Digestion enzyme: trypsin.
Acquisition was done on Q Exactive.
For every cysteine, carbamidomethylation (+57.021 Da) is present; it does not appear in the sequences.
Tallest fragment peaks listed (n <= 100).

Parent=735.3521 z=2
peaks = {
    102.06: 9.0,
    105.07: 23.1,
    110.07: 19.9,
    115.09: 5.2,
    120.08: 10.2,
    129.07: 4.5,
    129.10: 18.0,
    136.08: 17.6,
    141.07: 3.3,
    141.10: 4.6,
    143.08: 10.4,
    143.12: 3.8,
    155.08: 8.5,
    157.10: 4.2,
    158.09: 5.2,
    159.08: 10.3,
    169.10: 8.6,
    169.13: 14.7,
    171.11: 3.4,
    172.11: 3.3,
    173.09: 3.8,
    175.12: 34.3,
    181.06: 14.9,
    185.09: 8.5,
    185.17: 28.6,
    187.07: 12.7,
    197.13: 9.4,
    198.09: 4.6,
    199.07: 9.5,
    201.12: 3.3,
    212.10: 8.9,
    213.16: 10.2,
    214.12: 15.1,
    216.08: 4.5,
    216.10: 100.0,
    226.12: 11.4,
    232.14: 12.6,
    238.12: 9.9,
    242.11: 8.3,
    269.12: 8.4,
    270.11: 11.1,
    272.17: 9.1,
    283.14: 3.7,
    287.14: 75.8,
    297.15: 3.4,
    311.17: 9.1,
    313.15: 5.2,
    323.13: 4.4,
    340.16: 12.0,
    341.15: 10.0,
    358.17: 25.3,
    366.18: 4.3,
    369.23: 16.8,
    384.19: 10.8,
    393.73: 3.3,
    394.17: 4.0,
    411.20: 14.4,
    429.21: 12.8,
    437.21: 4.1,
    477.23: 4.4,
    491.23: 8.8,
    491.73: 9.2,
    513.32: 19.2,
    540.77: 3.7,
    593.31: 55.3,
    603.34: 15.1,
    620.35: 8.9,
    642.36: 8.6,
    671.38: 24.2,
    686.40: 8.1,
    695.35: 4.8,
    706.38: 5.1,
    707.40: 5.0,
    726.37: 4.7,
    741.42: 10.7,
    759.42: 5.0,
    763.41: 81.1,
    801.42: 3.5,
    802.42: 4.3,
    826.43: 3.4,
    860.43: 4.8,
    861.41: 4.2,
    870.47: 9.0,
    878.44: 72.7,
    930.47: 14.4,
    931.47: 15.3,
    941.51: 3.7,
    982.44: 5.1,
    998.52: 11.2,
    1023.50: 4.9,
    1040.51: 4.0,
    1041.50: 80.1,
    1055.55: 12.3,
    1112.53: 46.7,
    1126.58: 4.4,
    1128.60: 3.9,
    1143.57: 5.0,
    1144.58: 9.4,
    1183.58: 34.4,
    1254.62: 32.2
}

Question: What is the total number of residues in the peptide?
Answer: The peptide has 14 residues.

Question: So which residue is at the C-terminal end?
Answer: R = arginine.

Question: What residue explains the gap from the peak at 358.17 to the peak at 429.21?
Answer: The residue mass of alanine (A) is 71.04, which matches the gap of 71.04.

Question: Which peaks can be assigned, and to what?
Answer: y1 +R 175.12, y2 +G 232.14, y5 +PTY 593.31, y6 +L 706.38, y7 +G 763.41, y8 +N[Deamidated] 878.44, y9 +Y 1041.50, y10 +A 1112.53, y11 +A 1183.58, y12 +A 1254.62, b2 +SQ 216.10, b3 +A 287.14, b4 +A 358.17, b5 +A 429.21, y1-NH3 158.09, y8-H2O 860.43, y8-NH3 861.41, y9-H2O 1023.50, b2-H2O 198.09, b2-NH3 199.07, b3-H2O 269.12, b3-NH3 270.11, b4-H2O 340.16, b4-NH3 341.15, b5-H2O 411.20, int(AA-CO) 115.09, int(AA) 143.08, int(GL-CO) 143.12, int(GL) 171.11, int(AAA) 214.12, immonium Y 136.08

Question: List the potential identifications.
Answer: SQAAAYN[Deamidated]GLPTYGR (confident, 99%)

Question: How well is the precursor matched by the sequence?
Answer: We calculate m/z 735.3546, so the error is -3.4 ppm.

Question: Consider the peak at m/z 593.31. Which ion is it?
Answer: The annotation at m/z 593.31 is y5, which stands for the last 5 residues (PTYGR), charge 1+.

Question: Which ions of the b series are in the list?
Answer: b2, b3, b4 and b5.

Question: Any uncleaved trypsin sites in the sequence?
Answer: No, none.